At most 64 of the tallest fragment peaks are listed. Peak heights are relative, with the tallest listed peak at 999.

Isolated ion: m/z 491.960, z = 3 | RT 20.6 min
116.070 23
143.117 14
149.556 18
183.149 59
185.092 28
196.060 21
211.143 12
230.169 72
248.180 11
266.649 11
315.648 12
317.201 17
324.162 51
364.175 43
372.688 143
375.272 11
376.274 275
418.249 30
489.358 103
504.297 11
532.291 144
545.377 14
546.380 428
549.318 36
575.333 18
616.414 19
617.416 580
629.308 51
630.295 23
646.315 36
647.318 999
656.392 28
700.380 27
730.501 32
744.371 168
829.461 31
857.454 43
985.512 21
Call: [+229.1629]-STNDPIAGLK[+229.1629] 99%
Elemental formula: C59[13C]8H114N14[15N]2O20; Calculated monoisotopic mass: 1472.8604 Da; Intensity explained: 85%; Precursor neutral mass: 1472.858 Da; Order not shown by the fragments: none
Peak labels:
- internal-PI-CO, 183.149
- internal-PI, 211.143
- tag ion, 230.169
- b1, 317.201
- y1, 376.274
- b2, 418.249
- y2, 489.358
- a3, 504.297
- b3, 532.291
- y3, 546.380
- y4, 617.416
- b4-H2O, 629.308
- b4-NH3, 630.295
- b4, 647.318
- y5, 730.501
- b5, 744.371
- a6, 829.461
- b6, 857.454
- b8, 985.512

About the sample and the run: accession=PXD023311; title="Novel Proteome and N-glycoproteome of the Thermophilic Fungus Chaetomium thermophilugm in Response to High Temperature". The sample was prepared from Thermochaetoides thermophila. Sample details: strain: CGMCC 3.17990; material: mycelium; medium: CCM medium; time: 3 days growth; temperature: 30, 50 and 55 °C mixed in one TMT set; fraction: 5. Protease: trypsin. Which instrument and fragmentation? Q Exactive Plus and HCD.